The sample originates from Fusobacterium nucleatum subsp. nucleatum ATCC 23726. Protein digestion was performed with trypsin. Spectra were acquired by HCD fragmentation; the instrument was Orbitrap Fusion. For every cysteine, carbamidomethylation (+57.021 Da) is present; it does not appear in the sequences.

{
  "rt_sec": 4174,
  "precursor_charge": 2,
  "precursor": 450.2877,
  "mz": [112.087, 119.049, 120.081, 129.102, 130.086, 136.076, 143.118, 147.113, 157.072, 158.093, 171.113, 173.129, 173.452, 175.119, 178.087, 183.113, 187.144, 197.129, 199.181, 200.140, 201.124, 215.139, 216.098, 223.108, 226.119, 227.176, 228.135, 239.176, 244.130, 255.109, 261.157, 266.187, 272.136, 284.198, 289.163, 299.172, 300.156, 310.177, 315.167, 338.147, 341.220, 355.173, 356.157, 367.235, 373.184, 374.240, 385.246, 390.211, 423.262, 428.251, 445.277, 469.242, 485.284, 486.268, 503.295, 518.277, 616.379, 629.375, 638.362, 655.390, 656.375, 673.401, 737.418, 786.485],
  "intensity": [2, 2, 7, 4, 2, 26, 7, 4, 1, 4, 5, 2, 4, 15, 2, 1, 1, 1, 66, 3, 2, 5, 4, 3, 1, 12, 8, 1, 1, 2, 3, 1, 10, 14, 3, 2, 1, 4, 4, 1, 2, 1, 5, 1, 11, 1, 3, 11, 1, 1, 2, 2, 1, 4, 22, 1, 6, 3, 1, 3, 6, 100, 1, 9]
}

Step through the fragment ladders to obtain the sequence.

For the precursor at m/z 450.2877 in charge state 2+, the neutral mass is 898.561 Da.

The y series goes from the C-terminus, and its starting value is water plus a proton (19.018):
y1 175.119: +156.101 = R
y2 289.163: +114.044 = N
y3 390.211: +101.048 = T
y4 503.295: +113.084 = L/I
y5 616.379: +113.084 = L/I
y6 673.401: +57.022 = G
y7 786.485: +113.084 = L/I
Spacing between the final y ion and MH+: 113.08 = L/I

b ions, from the N-terminus, starting at a proton (1.007):
b2 227.176: +226.169 = maybe L/I + L/I
b3 284.198: +57.022 = G

Assigned peptide LIGIITNR, theoretical mass 898.560 Da. These steps cannot tell L from I.

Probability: 99%
Fragment matches:
  175.12 y1 +R
  289.16 y2 +N
  390.21 y3 +T
  503.30 y4 +I
  616.38 y5 +I
  673.40 y6 +G
  786.49 y7 +I
  227.18 b2 +LI
  284.20 b3 +G
  158.09 y1-NH3
  272.14 y2-NH3
  373.18 y3-NH3
  485.28 y4-H2O
  486.27 y4-NH3
  655.39 y6-H2O
  656.38 y6-NH3
  266.19 b3-H2O
  199.18 a2
  143.12 int IG-CO
  171.11 int IG
  187.14 int IT-CO
  197.13 int IT-H2O
  215.14 int IT
  216.10 int TN
  385.25 int GIIT
  112.09 imm. R-NH3